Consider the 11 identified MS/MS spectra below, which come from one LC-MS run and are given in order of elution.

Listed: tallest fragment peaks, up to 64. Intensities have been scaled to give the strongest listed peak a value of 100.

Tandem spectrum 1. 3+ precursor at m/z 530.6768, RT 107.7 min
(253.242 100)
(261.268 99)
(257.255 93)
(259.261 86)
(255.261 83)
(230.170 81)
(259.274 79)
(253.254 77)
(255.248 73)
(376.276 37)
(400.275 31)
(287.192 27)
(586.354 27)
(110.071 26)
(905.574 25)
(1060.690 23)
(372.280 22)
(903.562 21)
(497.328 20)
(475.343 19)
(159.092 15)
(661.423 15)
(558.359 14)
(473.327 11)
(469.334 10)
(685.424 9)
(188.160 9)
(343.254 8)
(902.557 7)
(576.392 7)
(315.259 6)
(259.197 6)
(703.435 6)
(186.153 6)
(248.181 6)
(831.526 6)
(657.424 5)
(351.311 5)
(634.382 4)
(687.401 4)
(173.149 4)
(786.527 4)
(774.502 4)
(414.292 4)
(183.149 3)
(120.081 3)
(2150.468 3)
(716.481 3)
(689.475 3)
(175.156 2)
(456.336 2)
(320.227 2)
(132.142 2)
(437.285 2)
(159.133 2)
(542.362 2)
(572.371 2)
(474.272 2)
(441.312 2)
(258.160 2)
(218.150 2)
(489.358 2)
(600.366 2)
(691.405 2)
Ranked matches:
* [+229.1629]-GPLHGIPISLK[+229.1629]	90%
Modifications: a TMT 6/10/11-plex tag on the N-terminus and a TMT 6/10/11-plex tag on K11
Chemical formula: C69[13C]8H130N16[15N]2O17
Monoisotopic mass: 1589.0070 Da
Precursor mass error: +1.0 ppm
Cleavages seen: 9 of 10
Matched peaks:
  110.071 immonium H
  230.170 cleaved tag
  259.197 a1
  287.192 b1
  376.276 y1
  469.334 a3
  489.358 y2
  497.328 b3
  576.392 y3
  634.382 b4
  689.475 y4
  691.405 b5
  786.527 y5

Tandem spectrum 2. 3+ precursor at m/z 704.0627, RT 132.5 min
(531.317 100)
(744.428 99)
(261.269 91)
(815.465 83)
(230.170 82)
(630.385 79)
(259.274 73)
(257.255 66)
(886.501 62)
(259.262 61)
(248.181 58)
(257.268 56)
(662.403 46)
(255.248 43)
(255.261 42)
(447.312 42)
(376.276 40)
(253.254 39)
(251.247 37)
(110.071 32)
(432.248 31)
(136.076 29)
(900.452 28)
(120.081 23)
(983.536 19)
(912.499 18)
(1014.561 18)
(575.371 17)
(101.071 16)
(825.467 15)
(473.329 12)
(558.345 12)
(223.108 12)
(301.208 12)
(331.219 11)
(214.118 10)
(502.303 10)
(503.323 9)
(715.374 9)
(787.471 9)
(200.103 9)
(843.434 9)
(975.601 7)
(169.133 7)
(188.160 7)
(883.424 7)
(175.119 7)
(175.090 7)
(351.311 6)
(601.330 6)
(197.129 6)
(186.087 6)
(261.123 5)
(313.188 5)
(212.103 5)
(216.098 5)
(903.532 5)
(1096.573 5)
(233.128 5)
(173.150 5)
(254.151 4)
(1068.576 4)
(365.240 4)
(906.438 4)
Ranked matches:
* [+229.1629]-AMVVNAAQLASYSQAK[+229.1629]	99%
Modifications: a TMT 6/10/11-plex tag on the N-terminus and a TMT 6/10/11-plex tag on K16
Chemical formula: C87[13C]8H158N22[15N]2O27S
Monoisotopic mass: 2109.1658 Da
Precursor mass error: +0.2 ppm
Cleavages seen: 15 of 15
Matched peaks:
  101.071 immonium Q
  136.076 immonium Y
  186.087 internal-NA
  200.103 internal-AQ
  214.118 internal-VN
  216.098 internal-SQ
  230.170 cleaved tag
  301.208 b1
  313.188 internal-VVN
  376.276 y1
  432.248 b2
  447.312 y2
  503.323 a3
  531.317 b3
  558.345 y3-NH3
  575.371 y3
  630.385 b4
  662.403 y4
  744.428 b5
  787.471 a6
  815.465 b6
  825.467 y5
  886.501 b7
  912.499 y6
  983.536 y7
  1014.561 b8

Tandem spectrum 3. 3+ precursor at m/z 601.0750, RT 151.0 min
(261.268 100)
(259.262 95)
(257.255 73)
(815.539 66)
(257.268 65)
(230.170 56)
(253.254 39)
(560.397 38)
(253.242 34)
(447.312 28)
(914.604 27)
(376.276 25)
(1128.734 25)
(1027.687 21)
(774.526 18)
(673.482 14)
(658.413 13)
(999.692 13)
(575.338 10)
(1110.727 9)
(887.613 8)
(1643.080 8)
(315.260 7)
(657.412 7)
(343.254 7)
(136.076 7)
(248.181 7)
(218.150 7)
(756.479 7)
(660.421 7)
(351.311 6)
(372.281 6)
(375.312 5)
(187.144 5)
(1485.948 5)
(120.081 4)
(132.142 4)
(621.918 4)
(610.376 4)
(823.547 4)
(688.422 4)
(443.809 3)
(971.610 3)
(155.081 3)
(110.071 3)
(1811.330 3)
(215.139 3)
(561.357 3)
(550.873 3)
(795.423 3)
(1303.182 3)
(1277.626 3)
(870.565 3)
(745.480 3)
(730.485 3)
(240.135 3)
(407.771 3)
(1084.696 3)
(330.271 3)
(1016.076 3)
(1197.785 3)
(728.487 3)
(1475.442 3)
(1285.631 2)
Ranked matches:
* [+229.1629]-IK[+229.1629]DVITILAK[+229.1629]	99%
Modifications: a TMT 6/10/11-plex tag on the N-terminus, a TMT 6/10/11-plex tag on K2 and a TMT 6/10/11-plex tag on K10
Chemical formula: C76[13C]12H156N15[15N]3O20
Monoisotopic mass: 1800.2057 Da
Precursor mass error: -1.4 ppm
Cleavages seen: 8 of 9
Matched peaks:
  230.170 cleaved tag
  315.260 a1
  343.254 b1
  376.276 y1
  447.312 y2
  560.397 y3
  673.482 y4
  774.526 y5
  815.539 b3
  887.613 y6
  914.604 b4
  999.692 a5
  1027.687 b5
  1110.727 b6-H2O
  1128.734 b6

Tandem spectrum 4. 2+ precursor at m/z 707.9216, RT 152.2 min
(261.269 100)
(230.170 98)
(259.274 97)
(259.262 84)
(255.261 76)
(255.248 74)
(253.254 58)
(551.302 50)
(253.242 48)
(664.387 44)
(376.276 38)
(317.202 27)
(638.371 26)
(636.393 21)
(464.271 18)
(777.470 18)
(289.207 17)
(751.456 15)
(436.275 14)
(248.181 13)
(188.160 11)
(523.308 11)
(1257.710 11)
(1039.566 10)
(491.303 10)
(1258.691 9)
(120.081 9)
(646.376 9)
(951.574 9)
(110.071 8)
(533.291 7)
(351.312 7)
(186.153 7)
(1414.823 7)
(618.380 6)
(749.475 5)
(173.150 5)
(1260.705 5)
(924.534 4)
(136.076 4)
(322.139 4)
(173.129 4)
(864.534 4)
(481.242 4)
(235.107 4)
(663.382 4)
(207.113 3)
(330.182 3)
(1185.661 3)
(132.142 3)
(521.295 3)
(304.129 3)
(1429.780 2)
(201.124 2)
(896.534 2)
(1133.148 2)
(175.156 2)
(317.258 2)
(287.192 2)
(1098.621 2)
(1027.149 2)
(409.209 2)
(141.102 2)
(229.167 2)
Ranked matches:
* [+229.1629]-SFSLIFDK[+229.1629]	99%
Modifications: a TMT 6/10/11-plex tag on the N-terminus and a TMT 6/10/11-plex tag on K8
Chemical formula: C62[13C]8H109N11[15N]2O17
Monoisotopic mass: 1413.8273 Da
Precursor mass error: +0.9 ppm
Cleavages seen: 7 of 7
Matched peaks:
  120.081 immonium F
  230.170 cleaved tag
  289.207 a1
  317.202 b1
  376.276 y1
  436.275 a2
  464.271 b2
  491.303 y2
  523.308 a3
  533.291 b3-H2O
  551.302 b3
  636.393 a4
  638.371 y3
  646.376 b4-H2O
  664.387 b4
  749.475 a5
  751.456 y4
  777.470 b5
  864.534 y5
  924.534 b6
  951.574 y6
  1039.566 b7

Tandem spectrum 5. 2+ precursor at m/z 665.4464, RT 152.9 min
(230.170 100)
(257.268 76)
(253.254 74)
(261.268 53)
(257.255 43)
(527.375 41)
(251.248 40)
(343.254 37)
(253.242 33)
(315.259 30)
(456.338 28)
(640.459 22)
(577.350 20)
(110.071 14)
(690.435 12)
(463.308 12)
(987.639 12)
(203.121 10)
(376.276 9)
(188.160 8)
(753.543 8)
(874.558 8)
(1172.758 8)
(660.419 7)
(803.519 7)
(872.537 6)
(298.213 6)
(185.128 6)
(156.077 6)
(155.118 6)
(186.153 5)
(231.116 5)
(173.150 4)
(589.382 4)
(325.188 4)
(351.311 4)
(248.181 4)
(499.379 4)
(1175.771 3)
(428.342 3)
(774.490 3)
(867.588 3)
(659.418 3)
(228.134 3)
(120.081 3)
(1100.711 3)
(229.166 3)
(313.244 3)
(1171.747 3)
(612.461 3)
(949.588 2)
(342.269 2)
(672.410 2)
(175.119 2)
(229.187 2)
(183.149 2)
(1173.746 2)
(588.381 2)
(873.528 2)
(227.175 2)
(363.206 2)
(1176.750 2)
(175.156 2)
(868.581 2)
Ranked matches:
* [+229.1629]-ILALLNSK[+229.1629]	99%
Modifications: a TMT 6/10/11-plex tag on the N-terminus and a TMT 6/10/11-plex tag on K8
Chemical formula: C56[13C]8H114N12[15N]2O15
Monoisotopic mass: 1328.8797 Da
Precursor mass error: -1.1 ppm
Cleavages seen: 7 of 7
Matched peaks:
  230.170 cleaved tag
  298.213 internal-LAL
  315.259 a1
  343.254 b1
  376.276 y1
  428.342 a2
  456.338 b2
  463.308 y2
  499.379 a3
  527.375 b3
  577.350 y3
  612.461 a4
  640.459 b4
  690.435 y4
  753.543 b5
  803.519 y5
  867.588 b6
  874.558 y6
  987.639 y7

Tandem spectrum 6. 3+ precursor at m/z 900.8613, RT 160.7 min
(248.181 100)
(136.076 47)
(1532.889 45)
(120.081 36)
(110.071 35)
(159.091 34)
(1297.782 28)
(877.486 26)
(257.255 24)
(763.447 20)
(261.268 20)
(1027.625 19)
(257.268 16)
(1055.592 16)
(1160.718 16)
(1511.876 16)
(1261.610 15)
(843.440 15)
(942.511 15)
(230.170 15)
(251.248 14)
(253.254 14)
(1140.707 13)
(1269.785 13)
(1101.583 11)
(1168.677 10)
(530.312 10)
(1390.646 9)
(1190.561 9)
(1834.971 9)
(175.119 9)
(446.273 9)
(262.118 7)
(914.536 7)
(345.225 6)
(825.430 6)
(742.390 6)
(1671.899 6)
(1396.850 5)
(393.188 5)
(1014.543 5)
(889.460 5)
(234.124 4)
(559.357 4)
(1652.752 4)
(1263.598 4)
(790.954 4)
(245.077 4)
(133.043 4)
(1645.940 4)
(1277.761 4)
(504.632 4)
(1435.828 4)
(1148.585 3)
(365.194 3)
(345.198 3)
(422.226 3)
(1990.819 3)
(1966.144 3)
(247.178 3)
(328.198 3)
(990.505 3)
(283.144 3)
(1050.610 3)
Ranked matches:
* [+229.1629]-VSNPDTVLLPGTHILANNITLLR	99%
Modifications: a TMT 6/10/11-plex tag on the N-terminus
Chemical formula: C118[13C]4H207N32[15N]O35
Monoisotopic mass: 2699.5537 Da
Precursor mass error: +3.1 ppm
Cleavages seen: 12 of 22
Matched peaks:
  110.071 immonium H
  175.119 y1
  230.170 cleaved tag
  393.188 internal-PGTH
  530.312 b3
  742.390 b5
  825.430 b6-H2O
  843.440 b6
  914.536 y8
  942.511 b7
  1027.625 y9
  1055.592 b8
  1140.707 y10
  1168.677 b9
  1277.761 y11
  1435.828 y13
  1532.889 y14

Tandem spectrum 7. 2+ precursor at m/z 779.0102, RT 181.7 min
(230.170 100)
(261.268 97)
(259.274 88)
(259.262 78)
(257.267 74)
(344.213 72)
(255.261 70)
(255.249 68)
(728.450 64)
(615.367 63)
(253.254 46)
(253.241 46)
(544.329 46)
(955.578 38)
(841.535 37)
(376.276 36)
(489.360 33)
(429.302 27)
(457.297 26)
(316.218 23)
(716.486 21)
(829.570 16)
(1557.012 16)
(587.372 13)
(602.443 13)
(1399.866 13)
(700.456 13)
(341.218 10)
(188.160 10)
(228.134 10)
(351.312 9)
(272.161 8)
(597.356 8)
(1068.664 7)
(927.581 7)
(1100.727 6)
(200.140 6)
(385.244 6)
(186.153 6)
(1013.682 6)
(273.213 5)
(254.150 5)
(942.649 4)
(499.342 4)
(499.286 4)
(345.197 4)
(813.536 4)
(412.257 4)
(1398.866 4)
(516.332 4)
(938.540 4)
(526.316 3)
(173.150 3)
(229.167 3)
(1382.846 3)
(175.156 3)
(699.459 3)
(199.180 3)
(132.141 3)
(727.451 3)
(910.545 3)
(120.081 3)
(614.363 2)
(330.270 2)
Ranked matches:
* [+229.1629]-NISALLNILK[+229.1629]	99%
Modifications: a TMT 6/10/11-plex tag on the N-terminus and a TMT 6/10/11-plex tag on K10
Chemical formula: C66[13C]8H131N15[15N]2O18
Monoisotopic mass: 1556.0067 Da
Precursor mass error: -0.6 ppm
Cleavages seen: 9 of 9
Matched peaks:
  230.170 cleaved tag
  254.150 internal-ISA-H2O
  272.161 internal-ISA
  316.218 a1
  341.218 internal-LLN
  344.213 b1
  376.276 y1
  385.244 internal-ISAL
  412.257 internal-ALLN
  429.302 a2
  457.297 b2
  489.360 y2
  516.332 a3
  526.316 b3-H2O
  544.329 b3
  587.372 a4
  597.356 b4-H2O
  602.443 y3
  615.367 b4
  699.459 y4-NH3
  700.456 a5
  716.486 y4
  728.450 b5
  813.536 a6
  829.570 y5
  841.535 b6
  927.581 a7
  942.649 y6
  955.578 b7
  1068.664 b8
  1100.727 y8
  1557.012 parent

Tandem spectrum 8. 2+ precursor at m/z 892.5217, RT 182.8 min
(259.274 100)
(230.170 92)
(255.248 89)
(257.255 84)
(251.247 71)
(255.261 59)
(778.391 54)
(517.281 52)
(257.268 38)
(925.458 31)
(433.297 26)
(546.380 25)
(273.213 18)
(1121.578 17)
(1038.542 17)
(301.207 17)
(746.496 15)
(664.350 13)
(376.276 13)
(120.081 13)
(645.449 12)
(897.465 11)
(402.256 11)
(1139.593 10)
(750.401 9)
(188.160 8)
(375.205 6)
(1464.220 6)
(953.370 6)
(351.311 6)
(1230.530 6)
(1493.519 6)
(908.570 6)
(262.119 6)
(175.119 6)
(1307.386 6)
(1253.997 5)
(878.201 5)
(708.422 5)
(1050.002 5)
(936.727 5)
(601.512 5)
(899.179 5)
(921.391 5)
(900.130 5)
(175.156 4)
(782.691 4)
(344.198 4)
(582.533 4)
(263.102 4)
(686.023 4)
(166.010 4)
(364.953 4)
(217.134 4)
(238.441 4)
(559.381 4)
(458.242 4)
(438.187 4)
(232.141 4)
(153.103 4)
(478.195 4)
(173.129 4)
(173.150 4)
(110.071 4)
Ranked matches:
* [+229.1629]-ATDFNFLTVLGK[+229.1629]	99%
Modifications: a TMT 6/10/11-plex tag on the N-terminus and a TMT 6/10/11-plex tag on K12
Chemical formula: C78[13C]8H136N16[15N]2O22
Monoisotopic mass: 1783.0286 Da
Precursor mass error: +0.2 ppm
Cleavages seen: 11 of 11
Matched peaks:
  120.081 immonium F
  230.170 cleaved tag
  273.213 a1
  301.207 b1
  375.205 internal-NFL
  376.276 y1
  402.256 b2
  433.297 y2
  478.195 internal-TDFN
  517.281 b3
  546.380 y3
  645.449 y4
  664.350 b4
  746.496 y5
  750.401 a5
  778.391 b5
  897.465 a6
  925.458 b6
  1038.542 b7
  1121.578 b8-H2O
  1139.593 b8

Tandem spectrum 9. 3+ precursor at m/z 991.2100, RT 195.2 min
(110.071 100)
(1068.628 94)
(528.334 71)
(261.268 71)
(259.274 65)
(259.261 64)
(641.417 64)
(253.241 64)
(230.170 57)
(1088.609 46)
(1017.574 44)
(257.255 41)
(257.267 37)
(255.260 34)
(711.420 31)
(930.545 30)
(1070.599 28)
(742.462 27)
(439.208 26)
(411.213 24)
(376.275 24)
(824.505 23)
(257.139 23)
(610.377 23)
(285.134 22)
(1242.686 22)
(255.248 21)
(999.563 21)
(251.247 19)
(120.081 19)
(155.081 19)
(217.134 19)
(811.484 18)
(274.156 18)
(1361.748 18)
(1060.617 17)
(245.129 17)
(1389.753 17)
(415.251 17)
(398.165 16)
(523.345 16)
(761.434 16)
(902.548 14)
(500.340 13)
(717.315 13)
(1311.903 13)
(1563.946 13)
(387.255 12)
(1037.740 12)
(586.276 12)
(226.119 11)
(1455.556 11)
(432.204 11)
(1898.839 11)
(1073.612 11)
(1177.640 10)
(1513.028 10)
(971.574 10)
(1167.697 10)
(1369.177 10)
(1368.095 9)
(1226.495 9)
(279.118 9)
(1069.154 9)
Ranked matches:
* [+229.1629]-GGALLTSTSAPGFHFMVPFLTSFK[+229.1629]	99%
Modifications: a TMT 6/10/11-plex tag on the N-terminus and a TMT 6/10/11-plex tag on K24
Chemical formula: C135[13C]8H217N29[15N]2O35S
Monoisotopic mass: 2970.6083 Da
Precursor mass error: -0.0 ppm
Cleavages seen: 17 of 23
Matched peaks:
  110.071 immonium H
  120.081 immonium F
  155.081 internal-PG
  217.134 internal-PF-CO
  226.119 internal-APG
  230.170 cleaved tag
  245.129 internal-PF
  257.139 internal-FH-CO
  279.118 internal-FM
  285.134 internal-FH
  376.275 y1
  387.255 a3
  415.251 b3
  432.204 internal-FHF
  439.208 internal-PGFH
  500.340 a4
  523.345 y2
  528.334 b4
  586.276 internal-PGFHF
  610.377 y3
  641.417 b5
  711.420 y4
  717.315 internal-PGFHFM
  742.462 b6
  811.484 b7-H2O
  824.505 y5
  902.548 a8
  930.545 b8
  971.574 y6
  999.563 b9-H2O
  1017.574 b9
  1060.617 a10
  1068.628 y7
  1070.599 b10-H2O
  1088.609 b10
  1167.697 y8
  1242.686 b12
  1389.753 b13

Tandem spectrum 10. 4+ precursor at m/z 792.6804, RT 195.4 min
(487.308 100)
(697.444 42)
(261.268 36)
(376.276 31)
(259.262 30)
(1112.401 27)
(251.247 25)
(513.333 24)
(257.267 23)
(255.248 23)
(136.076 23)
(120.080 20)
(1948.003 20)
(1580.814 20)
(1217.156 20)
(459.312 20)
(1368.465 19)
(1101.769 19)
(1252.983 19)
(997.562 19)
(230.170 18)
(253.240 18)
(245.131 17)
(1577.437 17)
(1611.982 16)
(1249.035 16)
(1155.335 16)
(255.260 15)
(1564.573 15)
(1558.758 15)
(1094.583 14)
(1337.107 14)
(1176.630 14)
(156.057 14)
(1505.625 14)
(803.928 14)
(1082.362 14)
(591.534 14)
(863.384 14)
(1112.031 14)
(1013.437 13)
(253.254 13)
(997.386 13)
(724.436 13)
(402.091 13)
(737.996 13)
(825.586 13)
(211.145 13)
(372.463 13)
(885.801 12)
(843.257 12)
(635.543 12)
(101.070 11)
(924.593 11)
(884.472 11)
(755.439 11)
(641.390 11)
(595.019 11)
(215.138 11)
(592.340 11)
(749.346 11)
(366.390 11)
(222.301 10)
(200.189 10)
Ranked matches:
* [+229.1629]-SGLPLQTSYFNNLLMVYLENQHK[+229.1629]	90%
Modifications: a TMT 6/10/11-plex tag on the N-terminus and a TMT 6/10/11-plex tag on K23
Chemical formula: C139[13C]8H229N33[15N]2O40S
Monoisotopic mass: 3166.6891 Da
Precursor mass error: +1.1 ppm
Cleavages seen: 9 of 22
Matched peaks:
  101.070 immonium Q
  120.080 immonium F
  136.076 immonium Y
  230.170 cleaved tag
  376.276 y1
  459.312 a3
  487.308 b3
  513.333 y2
  641.390 y3
  697.444 b5
  755.439 y4
  884.472 y5
  997.562 y6
  1176.630 b9

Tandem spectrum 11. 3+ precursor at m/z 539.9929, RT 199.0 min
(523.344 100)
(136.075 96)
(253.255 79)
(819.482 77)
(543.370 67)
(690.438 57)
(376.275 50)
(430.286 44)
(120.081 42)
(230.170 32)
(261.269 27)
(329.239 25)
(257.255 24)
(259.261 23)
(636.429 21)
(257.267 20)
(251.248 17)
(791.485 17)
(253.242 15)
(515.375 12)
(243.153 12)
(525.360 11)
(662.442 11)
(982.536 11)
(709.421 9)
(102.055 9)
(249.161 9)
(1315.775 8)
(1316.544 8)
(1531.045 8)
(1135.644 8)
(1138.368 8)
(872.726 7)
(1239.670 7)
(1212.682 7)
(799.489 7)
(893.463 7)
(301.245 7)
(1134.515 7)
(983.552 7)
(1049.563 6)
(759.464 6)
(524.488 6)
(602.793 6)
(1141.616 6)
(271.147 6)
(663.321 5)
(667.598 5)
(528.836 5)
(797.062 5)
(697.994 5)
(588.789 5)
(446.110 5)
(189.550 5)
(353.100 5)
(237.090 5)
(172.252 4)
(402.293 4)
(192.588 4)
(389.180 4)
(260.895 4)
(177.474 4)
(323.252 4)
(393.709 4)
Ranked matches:
* [+229.1629]-VTIFEYLFK[+229.1629]	99%
Modifications: a TMT 6/10/11-plex tag on the N-terminus and a TMT 6/10/11-plex tag on K9
Chemical formula: C75[13C]8H126N12[15N]2O18
Monoisotopic mass: 1616.9584 Da
Precursor mass error: -0.9 ppm
Cleavages seen: 8 of 8
Matched peaks:
  102.055 immonium E
  120.081 immonium F
  136.075 immonium Y
  230.170 cleaved tag
  301.245 a1
  329.239 b1
  376.275 y1
  402.293 a2
  430.286 b2
  515.375 a3
  523.344 y2
  525.360 b3-H2O
  543.370 b3
  636.429 y3
  662.442 a4
  690.438 b4
  791.485 a5
  799.489 y4
  819.482 b5
  982.536 b6

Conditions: Species of origin: Mytilus galloprovincialis. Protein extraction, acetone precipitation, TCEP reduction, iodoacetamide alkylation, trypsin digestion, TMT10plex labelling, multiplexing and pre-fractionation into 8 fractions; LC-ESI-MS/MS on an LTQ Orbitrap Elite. Conditions of this sample: material: oocytes; multiplexed conditions: seawater control, DMSO 1.5 M, ethylene glycol 1.5 M, each cryoprotectant with flash freezing or monitored slow freezing; fraction: 8. Digestion: trypsin. Acquisition instrument: LTQ Orbitrap Elite.